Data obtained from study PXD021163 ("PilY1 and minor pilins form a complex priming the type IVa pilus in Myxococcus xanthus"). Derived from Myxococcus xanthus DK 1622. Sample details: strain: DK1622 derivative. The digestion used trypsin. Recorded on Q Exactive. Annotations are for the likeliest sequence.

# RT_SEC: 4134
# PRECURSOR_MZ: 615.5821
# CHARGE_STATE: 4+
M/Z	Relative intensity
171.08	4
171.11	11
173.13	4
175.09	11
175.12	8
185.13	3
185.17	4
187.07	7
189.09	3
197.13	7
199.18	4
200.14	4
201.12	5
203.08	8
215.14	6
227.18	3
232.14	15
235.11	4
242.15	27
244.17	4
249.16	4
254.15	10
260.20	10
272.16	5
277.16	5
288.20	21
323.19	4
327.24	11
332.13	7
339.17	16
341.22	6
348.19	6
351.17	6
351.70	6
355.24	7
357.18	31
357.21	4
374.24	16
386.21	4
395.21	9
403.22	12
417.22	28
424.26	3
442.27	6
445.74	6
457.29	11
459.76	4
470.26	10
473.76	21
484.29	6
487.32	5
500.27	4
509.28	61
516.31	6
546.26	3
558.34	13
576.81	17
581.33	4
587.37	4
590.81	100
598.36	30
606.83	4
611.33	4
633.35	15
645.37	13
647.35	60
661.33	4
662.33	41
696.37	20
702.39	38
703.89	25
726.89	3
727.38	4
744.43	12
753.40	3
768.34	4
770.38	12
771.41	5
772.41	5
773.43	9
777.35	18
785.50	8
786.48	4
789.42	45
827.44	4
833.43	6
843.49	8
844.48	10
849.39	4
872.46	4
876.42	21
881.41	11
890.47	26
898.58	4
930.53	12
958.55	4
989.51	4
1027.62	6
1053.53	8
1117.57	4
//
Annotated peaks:
y2 244.17
y4 457.29
y5 558.34
y6 645.37
y6²⁺ 323.19
y7 702.39
y7²⁺ 351.70
y8 789.42
y8²⁺ 395.21
y9 890.47
y9²⁺ 445.74
y10 1053.53
b4 484.29
b6 696.37
b7 833.43
b7²⁺ 417.22
b8²⁺ 473.76
b9²⁺ 509.28
b10²⁺ 590.81
b11²⁺ 647.35
b12²⁺ 703.89
y8-H2O 771.41
y8-H2O²⁺ 386.21
y9-H2O 872.46
b9-H2O²⁺ 500.27
int(TS-H2O) 171.08
int(LA) 185.13
int(TS) 189.09
int(IL-CO) 199.18
int(IL) 227.18
int(AY) 235.11
int(YI-CO) 249.16
int(YI) 277.16
int(LAY) 348.19
Suggested sequence: RDVLPDHLAYILYTSGSTGRPK
Chance of being right: 99%
Mods: none; Error: +1.0 ppm; Intensity explained: 48%; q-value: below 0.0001; From protein: Non-ribosomal peptide synthetase (MXAN_4296, Q1D4F2); Protein positions: 669-690; Species: Myxococcus xanthus; Observed mass: 2458.299 Da